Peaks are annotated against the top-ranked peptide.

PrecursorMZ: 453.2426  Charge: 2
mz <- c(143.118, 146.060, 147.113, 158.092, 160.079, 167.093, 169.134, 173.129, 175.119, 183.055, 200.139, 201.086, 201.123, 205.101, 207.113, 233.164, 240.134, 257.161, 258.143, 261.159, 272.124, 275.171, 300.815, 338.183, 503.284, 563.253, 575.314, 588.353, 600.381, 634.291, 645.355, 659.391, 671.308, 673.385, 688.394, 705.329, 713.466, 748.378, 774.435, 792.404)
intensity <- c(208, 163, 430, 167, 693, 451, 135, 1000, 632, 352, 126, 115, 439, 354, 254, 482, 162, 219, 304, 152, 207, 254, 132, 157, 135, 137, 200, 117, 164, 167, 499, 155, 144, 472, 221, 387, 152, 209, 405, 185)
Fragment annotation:
673.385,y6
147.113,y1
774.435,y7
205.101,a2
258.143,y2-NH3
275.171,y2
257.161,y2-H2O
503.284,y4
Shortlist:
1. MTGLDLQK	secure, 99%
Modified residues: none
Elemental formula: C38H68N10O13S
Monoisotopic mass: 904.4688 Da
Matched intensity: 23%
Organism: Rattus norvegicus
Precursor neutral mass: 904.471 Da
Residues the ladder does not order: G3-L4, D5-L6

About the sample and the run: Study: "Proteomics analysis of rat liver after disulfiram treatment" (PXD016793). Organism of origin: Rattus norvegicus. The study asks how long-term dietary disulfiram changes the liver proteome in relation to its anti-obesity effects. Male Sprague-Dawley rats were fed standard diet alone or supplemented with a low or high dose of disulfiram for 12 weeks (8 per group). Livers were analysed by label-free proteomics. Conditions of this sample: strain: Sprague-Dawley; material: liver; treatment: none (standard diet alone); dose: 0 mg/kg body weight; medium: standard diet; time: 12 weeks. The enzyme used for digestion was trypsin. Tandem mass spectra were obtained on Q Exactive by means of HCD fragmentation.